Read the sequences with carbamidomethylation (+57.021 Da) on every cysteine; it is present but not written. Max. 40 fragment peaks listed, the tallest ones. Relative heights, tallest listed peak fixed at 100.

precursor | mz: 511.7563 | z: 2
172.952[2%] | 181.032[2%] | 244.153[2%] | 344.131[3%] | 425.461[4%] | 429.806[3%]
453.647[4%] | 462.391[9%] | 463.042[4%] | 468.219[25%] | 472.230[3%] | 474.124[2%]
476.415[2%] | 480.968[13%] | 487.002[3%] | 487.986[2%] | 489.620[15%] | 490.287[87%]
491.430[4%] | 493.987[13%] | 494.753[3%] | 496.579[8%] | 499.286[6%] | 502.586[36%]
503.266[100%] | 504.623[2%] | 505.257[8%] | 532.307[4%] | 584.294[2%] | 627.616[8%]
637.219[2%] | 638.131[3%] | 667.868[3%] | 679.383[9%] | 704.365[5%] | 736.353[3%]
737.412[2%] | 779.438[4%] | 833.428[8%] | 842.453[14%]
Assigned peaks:
ion	m/z
y5	532.307
y6	679.383
y7	842.453
b2	344.131
Match: (+43.01)-HYFGNITK, about even
Measured neutral mass: 1021.498 Da

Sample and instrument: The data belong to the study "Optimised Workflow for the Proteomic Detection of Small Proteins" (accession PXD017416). Species sampled: Bacillus subtilis subsp. subtilis str. 168. Digestion of the proteins employed trypsin. Precursor fragmentation: CID.